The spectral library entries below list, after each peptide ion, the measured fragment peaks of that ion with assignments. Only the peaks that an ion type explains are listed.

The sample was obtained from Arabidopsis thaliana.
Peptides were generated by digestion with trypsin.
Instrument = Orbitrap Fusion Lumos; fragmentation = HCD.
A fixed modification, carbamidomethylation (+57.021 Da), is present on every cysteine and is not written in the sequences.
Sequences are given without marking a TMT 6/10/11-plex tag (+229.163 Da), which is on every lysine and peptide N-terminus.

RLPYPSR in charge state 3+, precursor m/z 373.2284
112.087 8 imm. R-NH3
136.076 6 imm. Y
158.093 10 y1-NH3
175.119 55 y1
180.106 7 y3 2+
185.092 9 internal-PS
193.640 50 b1 2+
230.171 35 cleaved tag
245.125 10 y2-NH3
250.182 6 b2 2+
262.152 11 y2
298.708 9 b3 2+
341.194 10 y3-H2O
342.178 21 y3-NH3
359.204 89 y3
380.240 20 b4 2+
386.270 8 b1
428.766 4 b5 2+
482.329 100 b2-NH3
522.268 18 y4
619.320 35 y5
732.404 8 y6
742.445 6 b4-NH3
Assignment confidence: 99%